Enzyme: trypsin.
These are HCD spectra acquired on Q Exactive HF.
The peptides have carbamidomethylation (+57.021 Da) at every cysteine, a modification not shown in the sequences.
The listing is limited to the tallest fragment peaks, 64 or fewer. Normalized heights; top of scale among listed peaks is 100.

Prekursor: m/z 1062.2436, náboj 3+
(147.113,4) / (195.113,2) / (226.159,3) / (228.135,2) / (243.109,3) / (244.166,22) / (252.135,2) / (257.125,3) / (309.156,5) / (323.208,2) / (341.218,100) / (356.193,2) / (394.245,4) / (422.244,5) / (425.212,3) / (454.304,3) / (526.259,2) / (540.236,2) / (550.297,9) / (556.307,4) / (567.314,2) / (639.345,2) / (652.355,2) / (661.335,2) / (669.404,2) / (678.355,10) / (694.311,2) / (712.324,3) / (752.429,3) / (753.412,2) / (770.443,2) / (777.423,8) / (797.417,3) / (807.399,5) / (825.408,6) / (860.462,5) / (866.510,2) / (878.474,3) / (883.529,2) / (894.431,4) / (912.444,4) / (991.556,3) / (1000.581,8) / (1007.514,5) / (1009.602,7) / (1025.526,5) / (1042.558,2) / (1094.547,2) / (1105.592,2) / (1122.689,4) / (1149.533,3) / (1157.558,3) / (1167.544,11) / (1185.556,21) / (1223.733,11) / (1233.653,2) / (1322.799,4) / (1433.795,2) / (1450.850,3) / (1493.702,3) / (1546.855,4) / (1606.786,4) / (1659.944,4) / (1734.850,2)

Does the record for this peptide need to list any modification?
The answer is no.

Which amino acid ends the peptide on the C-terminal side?
Lysine, symbol K.

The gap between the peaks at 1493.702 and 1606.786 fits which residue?
The gap amounts to 113.084; the matching residue is leucine or isoleucine (L/I) at residue mass 113.084.

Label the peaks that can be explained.
147.11 [y1+ +K], 244.17 [y2+ +P], 341.22 [y3+ +P], 454.30 [y4+ +I], 1009.60 [y9+], 1122.69 [y10+ +I], 1223.73 [y11+ +T], 1322.80 [y12+ +V], 1450.85 [y13+ +Q], 1000.58 [y19++], 712.32 [b9+], 825.41 [b10+ +L], 912.44 [b11+ +S], 1025.53 [b12+ +L], 1185.56 [b13+ +C], 1493.70 [b17+], 1606.79 [b18+ +I], 1734.85 [b19+ +Q], 323.21 [y3-H2O+], 866.51 [y16-NH3++], 540.24 [b7-H2O+], 694.31 [b9-H2O+], 807.40 [b10-H2O+], 894.43 [b11-H2O+], 1007.51 [b12-H2O+], 1167.54 [b13-H2O+], 797.42 [a10+], 1157.56 [a13+], 195.11 [int. PP], 228.14 [int. QV], 243.11 [int. NQ], 252.14 [int. PPG], 257.13 [int. QQ], 309.16 [int. PPGG], 356.19 [int. QQV], 550.30 [int. PPGGIQ]

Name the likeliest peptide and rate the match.
LGEGSGGPGLSLCPPGGIQQVTINQSLLIPPK
Posterior probability: 99%

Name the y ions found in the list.
y1, y2, y3, y4, y9, y10, y11, y12, y13 and y19.

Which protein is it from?
Keratin, type II cytoskeletal 78 (KRT78, A6QNX5), residues 60 to 91.

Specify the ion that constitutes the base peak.
You are looking at y3+ at m/z 341.218, which corresponds to the last 3 residues (PPK), charge 1+.